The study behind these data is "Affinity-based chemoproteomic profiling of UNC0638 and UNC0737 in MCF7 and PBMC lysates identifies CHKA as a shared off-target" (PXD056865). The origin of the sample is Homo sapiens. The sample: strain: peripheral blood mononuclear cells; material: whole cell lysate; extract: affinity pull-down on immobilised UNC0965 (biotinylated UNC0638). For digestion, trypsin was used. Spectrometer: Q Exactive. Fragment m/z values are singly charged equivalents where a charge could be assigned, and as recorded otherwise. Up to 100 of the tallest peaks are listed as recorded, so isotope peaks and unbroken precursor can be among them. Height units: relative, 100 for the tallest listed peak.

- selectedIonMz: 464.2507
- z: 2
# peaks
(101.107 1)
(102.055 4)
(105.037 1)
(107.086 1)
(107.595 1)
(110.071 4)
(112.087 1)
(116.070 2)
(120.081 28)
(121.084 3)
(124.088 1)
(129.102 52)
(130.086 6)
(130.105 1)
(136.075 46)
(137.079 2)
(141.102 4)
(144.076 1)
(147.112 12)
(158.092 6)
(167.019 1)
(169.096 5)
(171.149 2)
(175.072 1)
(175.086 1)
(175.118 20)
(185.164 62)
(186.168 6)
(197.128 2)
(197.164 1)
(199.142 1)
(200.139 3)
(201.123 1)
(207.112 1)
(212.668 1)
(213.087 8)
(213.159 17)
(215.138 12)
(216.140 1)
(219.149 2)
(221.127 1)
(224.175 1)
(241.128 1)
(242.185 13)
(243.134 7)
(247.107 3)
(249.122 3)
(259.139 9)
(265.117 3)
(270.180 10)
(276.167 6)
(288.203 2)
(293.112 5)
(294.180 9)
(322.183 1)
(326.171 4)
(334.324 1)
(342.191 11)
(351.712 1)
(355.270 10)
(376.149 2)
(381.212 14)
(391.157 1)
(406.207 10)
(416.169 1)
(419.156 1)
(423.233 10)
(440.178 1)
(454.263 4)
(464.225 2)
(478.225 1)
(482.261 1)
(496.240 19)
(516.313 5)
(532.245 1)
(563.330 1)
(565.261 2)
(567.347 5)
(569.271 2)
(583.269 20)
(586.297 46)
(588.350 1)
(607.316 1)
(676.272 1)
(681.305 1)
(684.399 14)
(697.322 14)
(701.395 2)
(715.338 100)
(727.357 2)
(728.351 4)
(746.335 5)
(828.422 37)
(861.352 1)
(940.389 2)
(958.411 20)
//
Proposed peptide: VLEYFTR
How sure: very high, 99%
Formula: C44H66N10O12
Monoisotopic mass: 926.4862 Da
Protein: Ribonuclease P protein subunit p29 (POP4, O95707)
Species: Homo sapiens
Precursor neutral mass: 926.487 Da
Cleavage: one end was not made by the enzyme
Matched peaks: 715.34: y5+, 185.16: a2+, 586.30: y4+, 136.08: imm(Y), 828.42: y6+, 120.08: imm(F), 175.12: y1+, 213.16: b2+, 697.32: y5-H2O+, 215.14: internal LE-CO, 423.23: y3+, 406.21: y3-NH3+, 259.14: y2-NH3+, 243.13: internal LE, 276.17: y2+, 186.17: a2+ M+1, 158.09: y1-NH3+, 293.11: internal EY, 102.06: imm(E), 265.12: internal EY-CO, 249.12: internal FT, 121.08: imm(F) M+1, 137.08: imm(Y) M+1, 569.27: y4-NH3+, 221.13: internal FT-CO, 112.09: imm(R-NH3), 216.14: internal LE-CO M+1, 440.18: internal EYF